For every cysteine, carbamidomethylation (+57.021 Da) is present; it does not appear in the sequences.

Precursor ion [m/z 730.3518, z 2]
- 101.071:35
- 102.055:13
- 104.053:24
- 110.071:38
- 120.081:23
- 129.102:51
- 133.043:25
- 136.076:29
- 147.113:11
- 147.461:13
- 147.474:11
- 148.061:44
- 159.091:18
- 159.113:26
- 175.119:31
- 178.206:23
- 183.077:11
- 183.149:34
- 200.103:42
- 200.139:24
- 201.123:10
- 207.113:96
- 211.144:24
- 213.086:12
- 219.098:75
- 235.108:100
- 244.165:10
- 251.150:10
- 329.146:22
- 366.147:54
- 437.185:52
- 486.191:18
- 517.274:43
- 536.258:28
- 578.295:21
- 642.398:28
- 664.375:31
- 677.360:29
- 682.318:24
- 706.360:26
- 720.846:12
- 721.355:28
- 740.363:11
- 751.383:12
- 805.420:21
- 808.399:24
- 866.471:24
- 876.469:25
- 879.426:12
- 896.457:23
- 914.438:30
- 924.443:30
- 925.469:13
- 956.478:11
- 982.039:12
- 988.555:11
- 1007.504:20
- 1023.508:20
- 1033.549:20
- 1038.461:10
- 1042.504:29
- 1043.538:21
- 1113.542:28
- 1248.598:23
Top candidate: SFMAVKSYQAQAE - secure, 99%
Mods: none | Monoisotopic mass: 1458.6813 Da | Bonds covered: 10 of 12 | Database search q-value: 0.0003 | Measured neutral mass: 1458.689 Da | Residues whose order the peaks leave open: S1-F2, K6-S7
Peak assignments:
235.108: b2
207.113: a2
219.098: y2
366.147: b3
437.185: b4
148.061: y1
200.103: int QA
101.071: imm. Q
924.443: y8
914.438: b8
136.076: imm. Y
1042.504: b9
1113.542: b10
536.258: b5
104.053: imm. M
120.081: imm. F
329.146: y3-H2O
1023.508: y9
102.055: imm. E
751.383: b7

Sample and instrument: The sample: run type: standard; material: synthetic tryptic peptide pool. The mass spectrometer used was Orbitrap Fusion ETD, with HCD as the fragmentation method. No biological sample was used; the peptides were synthesised.